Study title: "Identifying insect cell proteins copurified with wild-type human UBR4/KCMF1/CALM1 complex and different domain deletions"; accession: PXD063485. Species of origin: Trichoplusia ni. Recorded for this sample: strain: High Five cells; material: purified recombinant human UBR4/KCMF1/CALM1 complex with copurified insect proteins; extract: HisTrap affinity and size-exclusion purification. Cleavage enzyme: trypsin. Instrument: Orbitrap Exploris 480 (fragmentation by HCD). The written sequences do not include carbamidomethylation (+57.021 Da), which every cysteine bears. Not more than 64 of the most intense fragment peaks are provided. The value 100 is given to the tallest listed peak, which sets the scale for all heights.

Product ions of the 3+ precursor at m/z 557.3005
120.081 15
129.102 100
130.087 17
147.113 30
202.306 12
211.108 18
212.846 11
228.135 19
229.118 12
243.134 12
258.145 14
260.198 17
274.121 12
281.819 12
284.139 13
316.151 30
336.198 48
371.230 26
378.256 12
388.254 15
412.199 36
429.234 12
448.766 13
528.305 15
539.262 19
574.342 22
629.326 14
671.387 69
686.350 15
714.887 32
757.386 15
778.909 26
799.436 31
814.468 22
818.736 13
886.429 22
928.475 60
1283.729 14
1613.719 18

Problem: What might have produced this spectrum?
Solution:
1) LEERTLGEAPWQLK (very high)

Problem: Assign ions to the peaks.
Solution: 147.11 -> y1 | 260.20 -> y2 | 388.25 -> y3 | 574.34 -> y4 | 671.39 -> y5 | 336.20 -> y5(2+) | 778.91 -> y13(2+) | 243.13 -> b2 | 629.33 -> b5 | 799.44 -> b7 | 928.48 -> b8 | 129.10 -> y1-18 | 130.09 -> y1-17 | 371.23 -> y3-17 | 284.14 -> PW internal | 412.20 -> PWQ internal